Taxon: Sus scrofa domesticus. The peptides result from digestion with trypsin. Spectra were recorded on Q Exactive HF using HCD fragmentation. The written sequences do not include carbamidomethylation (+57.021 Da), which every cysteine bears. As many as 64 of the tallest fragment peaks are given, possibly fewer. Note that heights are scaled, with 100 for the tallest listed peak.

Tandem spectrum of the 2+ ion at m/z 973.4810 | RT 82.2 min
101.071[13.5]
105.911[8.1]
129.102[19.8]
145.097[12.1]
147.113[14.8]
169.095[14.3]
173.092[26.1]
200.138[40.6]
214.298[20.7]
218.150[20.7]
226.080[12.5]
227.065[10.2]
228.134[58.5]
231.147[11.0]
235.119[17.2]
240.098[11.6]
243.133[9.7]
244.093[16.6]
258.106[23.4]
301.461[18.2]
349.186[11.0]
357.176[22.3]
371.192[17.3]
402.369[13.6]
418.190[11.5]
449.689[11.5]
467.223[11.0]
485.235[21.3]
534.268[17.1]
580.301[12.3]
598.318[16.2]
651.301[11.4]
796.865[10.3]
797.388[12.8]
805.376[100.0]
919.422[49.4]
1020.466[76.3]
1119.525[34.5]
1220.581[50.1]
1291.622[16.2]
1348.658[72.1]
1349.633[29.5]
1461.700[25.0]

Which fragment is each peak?
349.186 = y3 +SSR, 651.301 = y7, 805.376 = y9 +PG, 919.422 = y10 +N, 1020.466 = y11 +T, 1119.525 = y12 +V, 1220.581 = y13 +T, 1291.622 = y14 +A, 1348.658 = y15 +G, 228.134 = b2 +NL, 357.176 = b3 +E, 485.235 = b4 +Q, 598.318 = b5 +L, 467.223 = b4-H2O, 580.301 = b5-H2O, 200.138 = a2, 145.097 = internal AT-CO, 173.092 = internal AT, 240.098 = internal EQ-H2O, 243.133 = internal LE, 258.106 = internal EQ, 371.192 = internal LEQ, 101.071 = Q immonium

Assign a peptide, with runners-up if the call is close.
NLEQLGATVTNPGGSGTSSR (99%)